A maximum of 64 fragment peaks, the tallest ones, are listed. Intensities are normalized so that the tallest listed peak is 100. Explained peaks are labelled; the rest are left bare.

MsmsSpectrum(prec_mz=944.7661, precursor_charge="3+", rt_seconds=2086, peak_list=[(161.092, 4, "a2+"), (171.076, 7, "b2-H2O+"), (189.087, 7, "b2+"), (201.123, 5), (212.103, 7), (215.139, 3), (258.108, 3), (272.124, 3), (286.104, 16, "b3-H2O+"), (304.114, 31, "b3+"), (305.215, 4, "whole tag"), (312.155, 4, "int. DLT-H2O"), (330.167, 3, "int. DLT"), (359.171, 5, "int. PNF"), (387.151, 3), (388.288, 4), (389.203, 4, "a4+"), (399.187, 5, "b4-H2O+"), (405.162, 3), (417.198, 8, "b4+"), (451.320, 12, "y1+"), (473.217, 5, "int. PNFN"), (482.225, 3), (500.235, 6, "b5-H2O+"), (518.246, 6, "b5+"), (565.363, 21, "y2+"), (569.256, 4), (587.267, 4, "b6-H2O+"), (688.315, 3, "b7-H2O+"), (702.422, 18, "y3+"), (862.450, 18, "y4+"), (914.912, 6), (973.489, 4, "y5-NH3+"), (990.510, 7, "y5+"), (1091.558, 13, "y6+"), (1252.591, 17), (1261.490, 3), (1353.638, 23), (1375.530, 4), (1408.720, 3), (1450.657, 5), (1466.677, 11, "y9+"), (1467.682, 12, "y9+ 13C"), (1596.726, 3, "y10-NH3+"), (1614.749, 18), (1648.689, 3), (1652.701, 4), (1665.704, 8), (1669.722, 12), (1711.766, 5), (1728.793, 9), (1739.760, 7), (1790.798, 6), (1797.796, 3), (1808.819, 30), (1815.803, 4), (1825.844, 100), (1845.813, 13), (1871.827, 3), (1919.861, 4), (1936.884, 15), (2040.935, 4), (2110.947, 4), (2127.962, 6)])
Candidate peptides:
  TSDLTSTSSQPNFNTC[Carbamidomethyl]TQC[Carbamidomethyl]HNK[TMTpro], high
Modifications: carbamidomethylation on C16, carbamidomethylation on C19 and a TMTpro tag on K22 | Chemical formula: C108[13C]7H183N33[15N]2O44S2 | Calculated mass: 2831.2775 Da | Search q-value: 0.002 | Protein match: Protein bassoon (Bsn, O88778) | Residues: 172-193 | Observed mass: 2831.276 Da | Order not fixed by the main ion series: T1-S2, S6-F13, N14-C16

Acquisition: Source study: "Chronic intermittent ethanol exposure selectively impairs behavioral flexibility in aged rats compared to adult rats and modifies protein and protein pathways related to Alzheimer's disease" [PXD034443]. Organism(s): Rattus norvegicus. The sample: material: hippocampus; time: young adult (8 weeks old at start); tmt mix: ethanol gavage and water gavage rats; fraction: 14. For digestion, trypsin was used. The mass spectrometer used for acquisition was Q Exactive HF.